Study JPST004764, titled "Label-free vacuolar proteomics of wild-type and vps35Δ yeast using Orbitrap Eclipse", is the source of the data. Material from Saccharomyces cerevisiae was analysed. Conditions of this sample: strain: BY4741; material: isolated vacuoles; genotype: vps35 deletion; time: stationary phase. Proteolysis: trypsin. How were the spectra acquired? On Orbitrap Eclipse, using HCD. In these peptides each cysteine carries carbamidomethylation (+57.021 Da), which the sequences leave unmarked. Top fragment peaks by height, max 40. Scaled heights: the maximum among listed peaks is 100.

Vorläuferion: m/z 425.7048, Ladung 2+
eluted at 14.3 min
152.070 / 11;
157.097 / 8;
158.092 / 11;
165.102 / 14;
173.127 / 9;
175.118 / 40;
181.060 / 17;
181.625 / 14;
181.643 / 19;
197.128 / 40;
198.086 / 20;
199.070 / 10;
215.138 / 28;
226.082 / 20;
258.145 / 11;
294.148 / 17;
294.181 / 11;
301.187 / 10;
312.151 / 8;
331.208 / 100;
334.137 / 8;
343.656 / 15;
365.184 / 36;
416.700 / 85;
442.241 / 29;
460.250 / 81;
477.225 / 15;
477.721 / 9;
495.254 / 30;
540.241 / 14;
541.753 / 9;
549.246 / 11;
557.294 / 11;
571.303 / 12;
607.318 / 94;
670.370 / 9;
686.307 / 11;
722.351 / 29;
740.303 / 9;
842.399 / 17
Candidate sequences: {"QDFEGVR": "firm"}
Chemical formula: C36H55N11O13 | Calculated monoisotopic mass: 849.3981 Da | Precursor error: -3.6 ppm | Backbone bonds with an ion: 5 of 6 | Protein: V-type proton ATPase subunit d (VMA6, P32366) | Species: Saccharomyces cerevisiae | Observed mass: 849.395 Da | Peptide ends: one end was not made by the enzyme | Order not shown by the fragments: G5-V6
Peaks accounted for:
175.118: y1
331.208: y3
460.250: y4
607.318: y5
722.351: y6
158.092: y1-NH3
442.241: y4-H2O
226.082: b2-H2O
416.700: precursor-H2O^2
157.097: int GV
334.137: int FEG